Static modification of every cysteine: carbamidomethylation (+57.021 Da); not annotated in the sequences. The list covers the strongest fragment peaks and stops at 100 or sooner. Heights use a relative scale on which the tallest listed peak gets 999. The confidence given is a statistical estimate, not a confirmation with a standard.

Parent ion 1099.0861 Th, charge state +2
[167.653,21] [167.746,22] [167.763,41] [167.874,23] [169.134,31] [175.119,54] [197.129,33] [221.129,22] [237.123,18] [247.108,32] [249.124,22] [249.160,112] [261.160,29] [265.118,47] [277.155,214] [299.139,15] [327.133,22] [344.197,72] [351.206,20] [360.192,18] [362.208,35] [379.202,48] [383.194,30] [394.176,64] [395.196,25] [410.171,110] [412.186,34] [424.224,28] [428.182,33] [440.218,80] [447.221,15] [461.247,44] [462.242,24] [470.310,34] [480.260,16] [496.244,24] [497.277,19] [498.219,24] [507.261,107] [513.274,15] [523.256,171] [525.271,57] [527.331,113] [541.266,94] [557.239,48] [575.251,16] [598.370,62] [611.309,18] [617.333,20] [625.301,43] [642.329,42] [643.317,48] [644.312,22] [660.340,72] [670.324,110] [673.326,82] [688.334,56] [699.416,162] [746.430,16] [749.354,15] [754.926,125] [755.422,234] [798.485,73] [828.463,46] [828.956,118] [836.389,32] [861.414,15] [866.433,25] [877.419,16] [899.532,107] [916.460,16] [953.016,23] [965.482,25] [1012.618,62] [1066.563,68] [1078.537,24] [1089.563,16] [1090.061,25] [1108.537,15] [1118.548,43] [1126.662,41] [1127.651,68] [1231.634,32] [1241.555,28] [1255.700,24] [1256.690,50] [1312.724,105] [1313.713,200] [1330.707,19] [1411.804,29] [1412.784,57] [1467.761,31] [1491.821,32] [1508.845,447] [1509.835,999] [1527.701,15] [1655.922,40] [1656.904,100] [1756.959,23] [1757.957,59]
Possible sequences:
- LYYTFPVGEN(deam)LTVTAGPVVR (prob. 95%)
Modifications: deamidation on N10 | Calculated monoisotopic mass: 2196.1467 Da | Error: +5.0 ppm | Intensity explained: 64% | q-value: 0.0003 | Observed mass: 2196.158 Da | Residues whose order the peaks leave open: L1-Y2, P17-V19
Assignments: 169.134 -> internal-PV-CO | 175.119 -> y1 | 197.129 -> internal-PV | 221.129 -> internal-TF-CO | 237.123 -> internal-YT-CO | 247.108 -> internal-YT-H2O | 249.124 -> internal-TF | 249.160 -> a2 | 265.118 -> internal-YT | 277.155 -> b2 | 299.139 -> internal-YY-CO | 327.133 -> internal-YY | 344.197 -> internal-FPV | 383.194 -> internal-PVGE | 394.176 -> internal-YTF-H2O | 410.171 -> internal-YYT-H2O | 412.186 -> internal-YTF | 428.182 -> internal-YYT | 440.218 -> b3 | 470.310 -> y4 | 498.219 -> internal-PVGEN(deam) | 513.274 -> a4 | 523.256 -> b4-H2O | 527.331 -> y5 | 541.266 -> b4 | 575.251 -> internal-YYTF | 598.370 -> y6 | 611.309 -> internal-PVGEN(deam)L | 660.340 -> a5 | 670.324 -> b5-H2O | 688.334 -> b5 | 699.416 -> y7 | 755.422 -> y15^2 | 798.485 -> y8 | 828.956 -> y16^2 | 899.532 -> y9 | 1012.618 -> y10 | 1127.651 -> y11 | 1256.690 -> y12 | 1313.713 -> y13 | 1412.784 -> y14 | 1491.821 -> y15-H2O | 1509.835 -> y15 | 1656.904 -> y16 | 1757.957 -> y17

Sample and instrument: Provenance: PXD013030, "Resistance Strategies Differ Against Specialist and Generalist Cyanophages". Sample conditions: organism: Synechococcus; treatment: cyanophage infection. The sample was digested using trypsin. Instrument: Q Exactive; fragmentation: HCD.